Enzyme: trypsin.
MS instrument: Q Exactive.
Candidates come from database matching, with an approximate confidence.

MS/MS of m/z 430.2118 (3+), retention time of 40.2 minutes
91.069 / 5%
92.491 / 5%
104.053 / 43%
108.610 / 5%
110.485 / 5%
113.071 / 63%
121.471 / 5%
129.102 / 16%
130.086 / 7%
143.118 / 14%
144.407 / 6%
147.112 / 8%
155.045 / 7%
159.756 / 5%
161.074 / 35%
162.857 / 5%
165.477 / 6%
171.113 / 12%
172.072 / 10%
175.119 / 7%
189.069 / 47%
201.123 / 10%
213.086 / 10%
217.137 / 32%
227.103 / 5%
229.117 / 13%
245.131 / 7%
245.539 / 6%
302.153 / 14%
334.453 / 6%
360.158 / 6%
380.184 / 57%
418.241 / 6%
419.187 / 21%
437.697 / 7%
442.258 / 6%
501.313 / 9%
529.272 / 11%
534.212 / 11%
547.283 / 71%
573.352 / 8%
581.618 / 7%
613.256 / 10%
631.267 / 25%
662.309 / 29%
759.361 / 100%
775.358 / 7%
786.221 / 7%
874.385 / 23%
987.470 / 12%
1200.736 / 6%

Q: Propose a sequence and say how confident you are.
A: LGMLDPDERDK [0.99]

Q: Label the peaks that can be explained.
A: 104.053 -> Imm-M; 129.102 -> y1-H2O; 130.086 -> y1-NH3; 143.118 -> a2; 147.112 -> y1; 161.074 -> int. GM-CO; 171.113 -> b2; 189.069 -> int. GM; 201.123 -> int. LD-CO; 213.086 -> int. DP; 217.137 -> int. ML-CO; 229.117 -> int. LD; 245.131 -> int. ML; 302.153 -> b3; 360.158 -> int. MLD; 380.184 -> y6 2+; 418.241 -> y3; 437.697 -> y7 2+; 529.272 -> y4-H2O; 547.283 -> y4; 613.256 -> int. PDERD; 662.309 -> y5; 759.361 -> y6; 874.385 -> y7; 987.470 -> y8

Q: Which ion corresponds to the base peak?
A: What appears at m/z 759.361 is y6, namely the last 6 residues (PDERDK), charge 1+.